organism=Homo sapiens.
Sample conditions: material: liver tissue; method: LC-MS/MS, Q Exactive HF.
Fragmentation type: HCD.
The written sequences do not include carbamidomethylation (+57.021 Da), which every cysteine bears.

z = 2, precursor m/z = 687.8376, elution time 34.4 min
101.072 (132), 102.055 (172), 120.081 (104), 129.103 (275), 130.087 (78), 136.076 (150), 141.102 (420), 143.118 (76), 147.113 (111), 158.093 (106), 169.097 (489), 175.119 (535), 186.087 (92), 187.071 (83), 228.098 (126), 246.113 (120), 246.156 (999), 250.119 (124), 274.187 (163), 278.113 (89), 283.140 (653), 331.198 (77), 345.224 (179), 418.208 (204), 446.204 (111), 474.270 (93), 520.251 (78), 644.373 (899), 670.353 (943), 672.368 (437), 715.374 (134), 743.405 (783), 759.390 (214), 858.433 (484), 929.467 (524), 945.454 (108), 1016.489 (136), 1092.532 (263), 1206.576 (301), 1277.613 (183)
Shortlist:
* PANYADAPTEGIR: 99%
Modifications: none; Elemental formula: C59H91N17O21; Mass error: +2.3 ppm; Bond coverage: 10 of 12; Species: Homo sapiens; Measured neutral mass: 1373.661 Da
Labelled peaks: 102.055 [imm E], 136.076 [imm Y], 141.102 [a2], 158.093 [y1-NH3], 169.097 [b2], 175.119 [y1], 186.087 [internal AN], 187.071 [internal AD], 250.119 [internal NY-CO], 278.113 [internal NY], 283.140 [b3], 345.224 [y3], 418.208 [a4], 446.204 [b4], 474.270 [y4], 672.368 [y6], 743.405 [y7], 858.433 [y8], 929.467 [y9], 1092.532 [y10], 1206.576 [y11], 1277.613 [y12]